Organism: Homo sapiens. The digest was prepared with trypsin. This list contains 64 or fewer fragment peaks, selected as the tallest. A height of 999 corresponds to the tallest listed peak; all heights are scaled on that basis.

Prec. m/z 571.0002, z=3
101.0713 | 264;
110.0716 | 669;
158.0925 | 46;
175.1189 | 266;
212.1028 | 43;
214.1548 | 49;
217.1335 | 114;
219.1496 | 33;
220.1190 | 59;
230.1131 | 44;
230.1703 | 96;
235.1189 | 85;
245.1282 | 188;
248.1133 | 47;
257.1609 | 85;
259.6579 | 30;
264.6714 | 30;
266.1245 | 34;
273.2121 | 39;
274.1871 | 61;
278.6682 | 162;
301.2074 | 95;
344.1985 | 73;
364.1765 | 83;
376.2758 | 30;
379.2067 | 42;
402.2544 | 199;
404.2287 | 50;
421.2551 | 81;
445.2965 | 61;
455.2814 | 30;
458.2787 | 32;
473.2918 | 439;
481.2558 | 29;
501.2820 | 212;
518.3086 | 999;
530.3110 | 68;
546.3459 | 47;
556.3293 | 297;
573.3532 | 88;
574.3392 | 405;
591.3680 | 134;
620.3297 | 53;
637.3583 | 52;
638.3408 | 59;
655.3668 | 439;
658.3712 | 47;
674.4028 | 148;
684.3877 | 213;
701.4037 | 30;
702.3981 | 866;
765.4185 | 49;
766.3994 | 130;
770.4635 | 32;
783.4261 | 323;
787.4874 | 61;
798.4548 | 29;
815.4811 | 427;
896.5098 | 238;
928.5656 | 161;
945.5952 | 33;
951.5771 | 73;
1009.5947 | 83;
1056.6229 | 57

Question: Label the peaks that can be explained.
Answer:
175.12: y1 +R
274.19: y2 +V
421.26: y3 +F
518.31: y4 +P
259.66: y4(2+)
655.37: y5 +H
783.43: y6 +Q
896.51: y7 +L
1009.59: y8 +L
301.21: b1 +[+229.1629]-A
402.25: b2 +T
473.29: b3 +A
574.34: b4 +T
702.40: b5 +Q
815.48: b6 +L
928.57: b7 +L
1056.62: b8 +Q
158.09: y1-NH3
257.16: y2-NH3
404.23: y3-NH3
501.28: y4-NH3
638.34: y5-NH3
766.40: y6-NH3
455.28: b3-H2O
556.33: b4-H2O
684.39: b5-H2O
798.45: b6-NH3
637.36: b10-NH3(2+)
273.21: a1
445.30: a3
546.35: a4
674.40: a5
787.49: a6
212.10: int TQ-H2O
217.13: int PF-CO
230.11: int TQ
235.12: int HP
245.13: int PF
266.12: int QH
344.20: int PFV
379.21: int LQH
481.26: int HPFV
101.07: Imm-Q
110.07: Imm-H
230.17: cleaved tag

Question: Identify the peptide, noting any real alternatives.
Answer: [+229.1629]-ATATQLLQHPFVR (very high, 99%)

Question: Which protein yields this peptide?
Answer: Serine/threonine-protein kinase 4 (STK4, Q13043), residues 270 to 282.

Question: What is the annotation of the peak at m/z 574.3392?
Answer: m/z 574.3392 is assigned as b4, that is, the first 4 residues (ATAT), charge 1+.